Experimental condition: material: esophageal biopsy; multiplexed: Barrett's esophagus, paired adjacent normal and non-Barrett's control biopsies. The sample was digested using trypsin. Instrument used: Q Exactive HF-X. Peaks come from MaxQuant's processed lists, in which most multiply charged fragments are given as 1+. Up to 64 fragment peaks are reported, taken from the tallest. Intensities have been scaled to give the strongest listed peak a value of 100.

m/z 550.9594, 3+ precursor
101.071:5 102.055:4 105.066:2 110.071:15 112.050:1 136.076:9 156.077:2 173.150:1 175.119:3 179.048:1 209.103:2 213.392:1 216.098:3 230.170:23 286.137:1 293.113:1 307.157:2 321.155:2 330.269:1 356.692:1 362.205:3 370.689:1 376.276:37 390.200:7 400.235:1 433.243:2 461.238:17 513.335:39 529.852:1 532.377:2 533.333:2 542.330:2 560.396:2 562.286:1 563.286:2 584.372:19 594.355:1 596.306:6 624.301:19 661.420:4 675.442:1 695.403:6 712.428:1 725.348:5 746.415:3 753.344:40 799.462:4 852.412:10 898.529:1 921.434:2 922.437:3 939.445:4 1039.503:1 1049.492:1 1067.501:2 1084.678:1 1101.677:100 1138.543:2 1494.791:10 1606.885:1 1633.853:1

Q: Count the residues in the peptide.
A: 10 amino acid residues.

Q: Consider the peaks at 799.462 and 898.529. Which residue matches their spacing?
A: The gap comes to 99.067. The residue that fits is valine (V), residue mass 99.068.

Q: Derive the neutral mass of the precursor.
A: 1649.856 Da, the result of (m/z minus 1.00728) times 3.

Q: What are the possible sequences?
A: {"[+229.1629]-C[+57.0215]AYEVSQAHK[+229.1629]": 0.99}

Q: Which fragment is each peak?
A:
- 376.276: y1
- 513.335: y2
- 584.372: y3
- 712.428: y4
- 799.462: y5
- 400.235: y5++
- 898.529: y6
- 390.200: b1
- 461.238: b2
- 624.301: b3
- 753.344: b4
- 852.412: b5
- 939.445: b6
- 1067.501: b7
- 1138.543: b8
- 695.403: y4-NH3
- 921.434: b6-H2O
- 1049.492: b7-H2O
- 362.205: a1
- 433.243: a2
- 596.306: a3
- 725.348: a4
- 1039.503: a7
- 209.103: int. AH
- 216.098: int. SQ
- 293.113: int. YE
- 101.071: immonium Q
- 102.055: immonium E
- 110.071: immonium H
- 136.076: immonium Y
- 230.170: cleaved tag